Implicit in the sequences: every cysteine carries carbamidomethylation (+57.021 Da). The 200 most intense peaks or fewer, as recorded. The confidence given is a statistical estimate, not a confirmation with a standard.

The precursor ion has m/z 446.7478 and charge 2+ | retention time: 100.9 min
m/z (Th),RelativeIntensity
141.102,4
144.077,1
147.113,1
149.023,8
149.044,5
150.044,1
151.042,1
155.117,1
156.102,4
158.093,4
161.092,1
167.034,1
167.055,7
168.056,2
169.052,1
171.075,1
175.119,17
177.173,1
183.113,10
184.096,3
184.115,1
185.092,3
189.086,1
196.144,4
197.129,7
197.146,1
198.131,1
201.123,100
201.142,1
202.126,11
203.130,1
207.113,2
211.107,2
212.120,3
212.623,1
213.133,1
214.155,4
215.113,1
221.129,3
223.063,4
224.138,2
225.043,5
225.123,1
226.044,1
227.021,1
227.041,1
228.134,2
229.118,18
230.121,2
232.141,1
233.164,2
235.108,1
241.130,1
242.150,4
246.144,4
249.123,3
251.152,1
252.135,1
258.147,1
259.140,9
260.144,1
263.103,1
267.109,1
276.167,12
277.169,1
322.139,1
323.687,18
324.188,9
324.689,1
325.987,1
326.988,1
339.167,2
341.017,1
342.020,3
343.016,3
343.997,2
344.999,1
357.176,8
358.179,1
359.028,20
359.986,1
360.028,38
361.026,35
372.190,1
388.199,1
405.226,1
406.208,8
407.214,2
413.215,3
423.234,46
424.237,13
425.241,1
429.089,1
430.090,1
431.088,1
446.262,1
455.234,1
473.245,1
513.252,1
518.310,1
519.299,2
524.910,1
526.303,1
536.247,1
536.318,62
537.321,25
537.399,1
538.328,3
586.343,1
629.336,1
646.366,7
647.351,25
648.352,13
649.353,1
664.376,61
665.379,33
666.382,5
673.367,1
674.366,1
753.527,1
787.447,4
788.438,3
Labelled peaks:
* 158.093 = y1-NH3
* 175.119 = y1
* 201.123 = a2
* 202.126 = a2 M+1
* 203.130 = a2 M+2
* 211.107 = b2-H2O
* 214.155 = internal LQ-CO
* 221.129 = internal FT-CO
* 229.118 = b2
* 230.121 = b2 M+1
* 242.150 = internal LQ
* 249.123 = internal FT
* 259.140 = y2-NH3
* 260.144 = y2-NH3 M+1
* 276.167 = y2
* 277.169 = y2 M+1
* 323.687 = y5-H2O++
* 324.188 = y5-H2O++ M+1
* 324.689 = y5-H2O++ M+2
* 339.167 = b3-H2O
* 357.176 = b3
* 358.179 = b3 M+1
* 405.226 = y3-H2O
* 406.208 = y3-NH3
* 407.214 = y3-NH3 M+1
* 423.234 = y3
* 424.237 = y3 M+1
* 425.241 = y3 M+2
* 518.310 = y4-H2O
* 536.318 = y4
* 537.321 = y4 M+1
* 538.328 = y4 M+2
* 646.366 = y5-H2O
* 647.351 = y5-NH3
* 648.352 = y5-NH3 M+1
* 649.353 = y5-NH3 M+2
* 664.376 = y5
* 665.379 = y5 M+1
* 666.382 = y5 M+2
Candidate sequences: {"DLQIFTR": 0.99}
Modifications: none | Monoisotopic mass: 891.4814 Da | Precursor error: -0.4 ppm | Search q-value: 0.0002 | Precursor neutral mass: 891.481 Da | Residues whose order the peaks leave open: D1-L2

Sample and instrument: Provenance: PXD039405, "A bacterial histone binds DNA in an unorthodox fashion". The study tests whether the histone-fold protein Bd0055 is an abundant chromatin component in the predatory bacterium Bdellovibrio bacteriovorus. Label-free proteomics was done on whole cell extracts of attack-phase cells and on sucrose-gradient fractions (soluble top fraction versus nucleoid fraction) to measure protein abundance and nucleoid enrichment. This deposit holds whole cell extract runs and top-fraction runs, each in duplicate. Conditions of this sample: organism: Bdellovibrio bacteriovorus; material: cells; extract: whole cell extract; method: Q Exactive, HCD, 120 min gradient. Digestion: trypsin. Precursor fragmentation: HCD.